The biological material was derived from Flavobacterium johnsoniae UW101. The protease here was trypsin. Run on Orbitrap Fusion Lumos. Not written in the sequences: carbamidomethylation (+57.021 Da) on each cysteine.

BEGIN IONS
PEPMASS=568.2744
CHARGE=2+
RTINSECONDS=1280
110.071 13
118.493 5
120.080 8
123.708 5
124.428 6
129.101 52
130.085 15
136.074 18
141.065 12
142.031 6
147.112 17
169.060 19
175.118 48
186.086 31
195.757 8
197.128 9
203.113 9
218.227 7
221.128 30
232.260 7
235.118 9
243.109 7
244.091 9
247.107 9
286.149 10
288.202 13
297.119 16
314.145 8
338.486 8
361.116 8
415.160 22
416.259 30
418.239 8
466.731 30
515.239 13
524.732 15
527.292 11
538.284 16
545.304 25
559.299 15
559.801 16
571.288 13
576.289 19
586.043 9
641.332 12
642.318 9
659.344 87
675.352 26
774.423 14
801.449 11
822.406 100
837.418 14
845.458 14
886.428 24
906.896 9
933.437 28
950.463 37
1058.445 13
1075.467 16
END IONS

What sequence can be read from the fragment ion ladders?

The precursor is at m/z 568.2744, its charge is 2+, and its neutral mass is 1134.534 Da.

Here is the y series, read from the C-terminus and starting from water plus a proton (19.018):
y1 175.118: +156.100 = R
y2 288.202: +113.084 = L/I
y3 416.259: +128.057 = Q
y4 545.304: +129.045 = E
y5 659.344: +114.040 = N
y6 822.406: +163.062 = Y
y7 950.463: +128.057 = Q
How far from the last y ion to MH+? 185.08 = a gap (could be A + N, or G + Q, in either order)

With a proton (1.007) as the starting point, the b ladder from the N-terminus reads:
b2 186.086: +185.079 = a gap (could be A + N, or G + Q, in either order)
b3 314.145: +128.059 = Q

Partial sequence: [gap 185.079]QYNEQLR. L stands for leucine or isoleucine, which have the same mass.

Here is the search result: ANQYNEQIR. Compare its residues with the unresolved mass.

185.079 Da is AN, whose residues add up to 185.080.
Whole peptide: calculated 1134.542 Da, measured 1134.534.

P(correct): 99%
Peak annotations: 136.074 (imm(Y)), 169.060 (b(2)-NH3), 175.118 (y(1)), 186.086 (b(2)), 243.109 (internal NQ), 244.091 (internal NE), 286.149 (a(3)), 288.202 (y(2)), 297.119 (b(3)-NH3), 314.145 (b(3)), 416.259 (y(3)), 466.731 (y(7)-H2O^2), 527.292 (y(4)-H2O), 545.304 (y(4)), 641.332 (y(5)-H2O), 642.318 (y(5)-NH3), 659.344 (y(5)), 822.406 (y(6)), 933.437 (y(7)-NH3), 950.463 (y(7))
Another precursor seems to contribute: ECAVVTHYR (2+), giving 361.116 (b(3)), 576.289 (y(4)), 675.352 (y(5)), 774.423 (y(6)), 845.458 (y(7))